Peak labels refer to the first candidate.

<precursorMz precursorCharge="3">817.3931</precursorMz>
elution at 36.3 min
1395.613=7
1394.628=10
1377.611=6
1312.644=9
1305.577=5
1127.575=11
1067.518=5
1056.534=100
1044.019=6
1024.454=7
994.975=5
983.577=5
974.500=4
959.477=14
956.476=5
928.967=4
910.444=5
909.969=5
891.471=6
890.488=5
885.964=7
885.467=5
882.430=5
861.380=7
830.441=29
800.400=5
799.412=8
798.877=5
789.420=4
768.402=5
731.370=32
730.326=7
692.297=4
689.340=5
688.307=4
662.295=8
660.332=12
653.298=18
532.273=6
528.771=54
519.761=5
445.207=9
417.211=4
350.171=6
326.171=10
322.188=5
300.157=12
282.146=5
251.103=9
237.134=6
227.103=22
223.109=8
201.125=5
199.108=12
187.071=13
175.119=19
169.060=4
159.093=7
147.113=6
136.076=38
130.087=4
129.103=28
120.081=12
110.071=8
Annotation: 175.12 = y(1) +R, 532.27 = y(4) +ELD, 660.33 = y(5) +Q, 731.37 = y(6) +A, 830.44 = y(7) +V, 959.48 = y(8) +E, 1056.53 = y(9) +P, 528.77 = y(9)++, 1127.58 = y(10) +A, 1312.64 = y(12) +NA, 798.88 = y(14)++ +HF, 928.97 = y(16)++ +IM[Oxidation], 187.07 = b(2) +EG, 300.16 = b(3) +L, 662.30 = b(11)++, 1394.63 = b(12) +A, 1024.45 = b(18)++, 519.76 = y(9)-H2O++, 169.06 = b(2)-H2O, 282.15 = b(3)-H2O, 445.21 = b(4)-H2O, 689.34 = b(6)-H2O, 1305.58 = b(11)-H2O, 653.30 = b(11)-H2O++, 1377.61 = b(12)-NH3, 199.11 = internal PE-CO, 227.10 = internal PE, 326.17 = internal PEV, 110.07 = Imm-H, 120.08 = Imm-F, 136.08 = Imm-Y
Likeliest peptide: EGLYMIM[Oxidation]HFNAAPEVAQELDR
Reliability: 90%
Runners-up: EGLYM[Oxidation]IMHFNAAPEVAQELDR, probability 10%
The site of the modification is ambiguous.
Molecular formula: C107H164N28O34S2 | Share of listed intensity explained: 71% | Cleavages seen: 14 of 20 | Source protein: Small ribosomal subunit protein bS6 (rpsF, A0A1M6D3X8) | Neutral mass: 2449.157 Da | Order not fixed by the main ion series: E1-G2, Y4-M5, I6-M7, H8-F9, N10-A11, L19-D20

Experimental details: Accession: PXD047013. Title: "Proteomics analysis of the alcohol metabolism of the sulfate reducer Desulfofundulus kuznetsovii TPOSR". The specimen is from Desulfofundulus sp. TPOSR. Proteins were subjected to digestion with trypsin. Acquired on Orbitrap Exploris 480 with HCD.